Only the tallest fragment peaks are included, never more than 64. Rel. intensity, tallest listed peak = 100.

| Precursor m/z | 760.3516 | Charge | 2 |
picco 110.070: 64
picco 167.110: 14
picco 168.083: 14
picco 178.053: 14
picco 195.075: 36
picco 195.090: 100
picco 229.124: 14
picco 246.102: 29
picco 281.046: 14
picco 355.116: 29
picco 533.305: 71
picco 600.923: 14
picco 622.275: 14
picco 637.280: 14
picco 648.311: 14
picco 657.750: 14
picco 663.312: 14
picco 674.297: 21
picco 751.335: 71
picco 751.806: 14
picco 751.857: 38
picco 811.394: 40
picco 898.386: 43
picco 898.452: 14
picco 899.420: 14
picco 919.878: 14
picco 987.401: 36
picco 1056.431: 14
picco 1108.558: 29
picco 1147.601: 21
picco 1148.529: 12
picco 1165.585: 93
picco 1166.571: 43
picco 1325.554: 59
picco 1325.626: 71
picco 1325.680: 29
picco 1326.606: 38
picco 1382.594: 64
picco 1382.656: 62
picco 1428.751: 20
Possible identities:
1. HGC(+57.02)GPLSYDSSLAR - secure, 99%
Modifications: carbamidomethylation on C3
Explained intensity: 64%
Bond coverage: 8 of 13
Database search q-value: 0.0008
Protein match: SCP domain-containing protein (T265_01092, A0A075A0W6)
Species: Opisthorchis viverrini
Residues whose order the peaks leave open: P5-L6, S10-R14
Annotation:
533.31	y5
648.31	y6
811.39	y7
898.45	y8
1108.56	y10
1165.59	y11
1325.63	y12
663.31	y12(2+)
1382.66	y13
195.09	b2
355.12	b3
622.28	b6
987.40	b9
229.12	y2-NH3
1147.60	y11-H2O
1148.53	y11-NH3
1056.43	b10-H2O
751.34	parent-H2O(2+)
751.86	parent-NH3(2+)
110.07	imm H
1166.57	y11 isotope

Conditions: Source species: Opisthorchis viverrini. Sample details: material: 120k extracellular vesicles from adult worm excretory/secretory products; medium: RPMI 1640 with 1% glucose; extract: intravesicular cargo proteins (sonication release); fraction: gel slice 5. Digestion was done with trypsin. Instrument: TripleTOF 6600.